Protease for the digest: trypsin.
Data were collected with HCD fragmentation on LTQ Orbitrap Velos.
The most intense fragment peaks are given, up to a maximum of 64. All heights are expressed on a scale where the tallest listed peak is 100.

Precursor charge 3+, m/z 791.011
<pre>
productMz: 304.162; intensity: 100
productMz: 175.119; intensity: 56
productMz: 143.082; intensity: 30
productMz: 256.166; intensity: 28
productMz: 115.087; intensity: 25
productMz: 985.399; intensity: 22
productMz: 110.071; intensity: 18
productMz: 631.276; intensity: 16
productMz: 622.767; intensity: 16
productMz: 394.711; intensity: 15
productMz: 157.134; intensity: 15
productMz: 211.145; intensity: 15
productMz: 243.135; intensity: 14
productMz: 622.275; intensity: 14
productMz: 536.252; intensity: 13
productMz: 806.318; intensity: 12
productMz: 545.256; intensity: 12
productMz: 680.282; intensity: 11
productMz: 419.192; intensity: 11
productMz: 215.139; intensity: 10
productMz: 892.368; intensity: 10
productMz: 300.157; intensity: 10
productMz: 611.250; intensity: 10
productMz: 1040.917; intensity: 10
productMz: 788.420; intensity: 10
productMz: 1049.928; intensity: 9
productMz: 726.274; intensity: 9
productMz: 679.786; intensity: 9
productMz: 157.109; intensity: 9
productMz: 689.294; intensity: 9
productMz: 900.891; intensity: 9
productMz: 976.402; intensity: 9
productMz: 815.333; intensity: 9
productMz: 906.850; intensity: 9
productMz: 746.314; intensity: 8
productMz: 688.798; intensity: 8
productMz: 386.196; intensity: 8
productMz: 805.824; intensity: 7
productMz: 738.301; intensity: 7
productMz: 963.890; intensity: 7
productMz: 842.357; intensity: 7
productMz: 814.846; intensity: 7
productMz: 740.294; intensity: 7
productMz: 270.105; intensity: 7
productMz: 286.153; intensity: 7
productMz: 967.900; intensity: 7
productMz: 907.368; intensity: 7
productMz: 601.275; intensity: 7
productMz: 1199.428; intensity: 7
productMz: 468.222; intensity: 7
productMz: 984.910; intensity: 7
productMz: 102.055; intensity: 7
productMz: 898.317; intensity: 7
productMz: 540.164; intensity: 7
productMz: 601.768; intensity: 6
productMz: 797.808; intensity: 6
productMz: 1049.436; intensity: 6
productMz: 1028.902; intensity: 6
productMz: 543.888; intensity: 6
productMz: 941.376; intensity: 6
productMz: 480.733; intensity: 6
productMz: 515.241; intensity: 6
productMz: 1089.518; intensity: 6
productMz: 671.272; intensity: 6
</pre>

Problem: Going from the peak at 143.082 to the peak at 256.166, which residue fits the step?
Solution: The separation is 113.084, consistent with leucine or isoleucine (L/I) at residue mass 113.084.

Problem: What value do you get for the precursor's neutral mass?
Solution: The neutral mass is 2370.011 Da, from (m/z − 1.00728) × 3.

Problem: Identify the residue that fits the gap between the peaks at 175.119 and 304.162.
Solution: They sit 129.043 apart, and that matches glutamate (E) (residue mass 129.043).

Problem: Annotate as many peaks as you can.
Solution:
102.055 → immonium E
110.071 → immonium H
115.087 → a2
143.082 → b2
157.109 → y1-H2O
175.119 → y1
215.139 → int. LE-CO
243.135 → int. LE
256.166 → b3
286.153 → y2-H2O
300.157 → int. LEG
304.162 → y2
386.196 → y6-NH3^2+
394.711 → y6^2+
419.192 → y3
480.733 → y8^2+
536.252 → y9-H2O^2+
545.256 → y9^2+
622.275 → y11-H2O^2+
622.767 → y11-NH3^2+
631.276 → y11^2+
679.786 → y12-H2O^2+
680.282 → y12-NH3^2+
688.798 → y12^2+
689.294 → y12^2+ M+1
746.314 → y13^2+
788.420 → y6
805.824 → y14-H2O^2+
806.318 → y14-NH3^2+
814.846 → y14^2+
892.368 → y16-NH3^2+
900.891 → y16^2+
967.900 → b19-H2O^2+
984.910 → y18-H2O^2+
985.399 → y18-NH3^2+
1049.436 → y19-H2O^2+
1049.928 → y19-NH3^2+
1089.518 → y9

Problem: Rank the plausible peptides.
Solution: AALEGETAHDDGDEGDRGRDER (0.99)

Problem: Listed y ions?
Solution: y1, y2, y3, y6, y8, y9, y11, y12, y13, y14 and y16.

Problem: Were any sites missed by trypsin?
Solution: Cleavage did not occur after R17 and R19; the total is 2.